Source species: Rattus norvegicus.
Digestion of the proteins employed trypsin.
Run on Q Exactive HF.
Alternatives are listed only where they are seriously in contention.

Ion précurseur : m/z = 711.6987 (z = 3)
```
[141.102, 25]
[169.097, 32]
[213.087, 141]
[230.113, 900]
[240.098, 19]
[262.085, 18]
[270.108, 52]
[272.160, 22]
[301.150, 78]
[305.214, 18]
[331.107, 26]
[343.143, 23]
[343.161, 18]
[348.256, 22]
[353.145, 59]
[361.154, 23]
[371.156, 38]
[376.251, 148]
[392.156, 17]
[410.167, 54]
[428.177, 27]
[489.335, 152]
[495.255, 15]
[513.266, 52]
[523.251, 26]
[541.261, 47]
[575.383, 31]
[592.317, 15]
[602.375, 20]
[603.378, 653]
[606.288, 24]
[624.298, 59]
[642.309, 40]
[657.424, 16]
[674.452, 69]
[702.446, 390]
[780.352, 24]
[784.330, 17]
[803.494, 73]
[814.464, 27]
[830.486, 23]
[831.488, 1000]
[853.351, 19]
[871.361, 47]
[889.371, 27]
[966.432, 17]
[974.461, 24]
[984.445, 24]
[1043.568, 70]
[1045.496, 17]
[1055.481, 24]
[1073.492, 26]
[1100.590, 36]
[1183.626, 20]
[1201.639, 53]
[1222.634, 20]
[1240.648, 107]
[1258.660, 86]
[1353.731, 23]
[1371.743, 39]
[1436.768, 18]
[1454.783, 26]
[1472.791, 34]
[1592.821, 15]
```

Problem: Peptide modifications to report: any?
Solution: Yes. Mods: a TMTpro tag on the N-terminus and carbamidomethylation on C13.

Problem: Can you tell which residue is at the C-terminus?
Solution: N, asparagine.

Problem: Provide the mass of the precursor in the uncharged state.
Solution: Neutral mass: 2132.074 Da; formula: (m/z − 1.00728) × 3.

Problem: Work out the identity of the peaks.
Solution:
  141.102 int(AP-28)
  169.097 int(AP)
  213.087 y2-17
  230.113 y2
  262.085 int(TC(+57.02))
  270.108 int(PDG)
  272.160 int(TGL)
  301.150 y3
  305.214 intact tag
  343.143 int(C(+57.02)SL-18)
  343.161 int(NVE)
  348.256 a1
  361.154 int(C(+57.02)SL)
  371.156 int(PDGT)
  376.251 b1
  428.177 int(PDGTG)
  489.335 b2
  541.261 int(PDGTGL)
  575.383 a3
  603.378 b3
  674.452 a4
  702.446 b4
  803.494 a5
  814.464 b5-17
  831.488 b5
  1043.568 b7
  1073.492 y11-17
  1100.590 b8
  1183.626 b9-18
  1201.639 b9
  1240.648 b10-18
  1258.660 b10
  1353.731 b11-18
  1371.743 b11
  1454.783 b12-18
  1472.791 b12

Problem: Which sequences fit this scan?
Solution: (+304.21)-ALNVEPDGTGLTC(+57.02)SLAPN, 99%

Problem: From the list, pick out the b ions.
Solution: b1, b2, b3, b4, b5, b7, b8, b9, b10, b11 and b12.